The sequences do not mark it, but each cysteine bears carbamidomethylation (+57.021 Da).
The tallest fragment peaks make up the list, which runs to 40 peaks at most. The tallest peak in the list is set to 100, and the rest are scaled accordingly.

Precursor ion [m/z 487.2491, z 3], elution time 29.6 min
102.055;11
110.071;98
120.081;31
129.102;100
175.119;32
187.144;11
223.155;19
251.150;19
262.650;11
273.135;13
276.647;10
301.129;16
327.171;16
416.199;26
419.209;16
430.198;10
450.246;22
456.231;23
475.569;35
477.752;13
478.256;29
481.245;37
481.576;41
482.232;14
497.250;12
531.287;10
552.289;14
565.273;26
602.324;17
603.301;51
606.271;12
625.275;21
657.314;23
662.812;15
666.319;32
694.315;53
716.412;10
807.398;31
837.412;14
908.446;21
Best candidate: KGQTHTLEDFQR, probability 0.99
Mods: none; Molecular formula: C62H98N20O21; Precursor error: +2.7 ppm; Cleavages seen: 7 of 11; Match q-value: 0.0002; Source protein: 3-hydroxyacyl-CoA dehydrogenase type-2 (HSD17B10, Q99714); Location: 105-116; Precursor neutral mass: 1458.725 Da
Peak assignments: [(175.12, "y_1"), (450.25, "y_3"), (565.27, "y_4"), (694.32, "y_5"), (807.40, "y_6"), (908.45, "y_7"), (666.32, "y_11²⁺"), (552.29, "b_5"), (276.65, "b_5²⁺"), (327.17, "b_6²⁺"), (657.31, "y_11-H2O²⁺"), (481.25, "precursor-H2O³⁺"), (481.58, "precursor-NH3³⁺"), (102.06, "immonium E"), (110.07, "immonium H"), (120.08, "immonium F")]

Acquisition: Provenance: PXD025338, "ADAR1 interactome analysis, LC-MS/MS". Sampled organism(s): Homo sapiens. Experimental condition: strain: HEK-293T; material: cells. Protease: trypsin. Fragmentation by HCD; spectra measured on Q Exactive.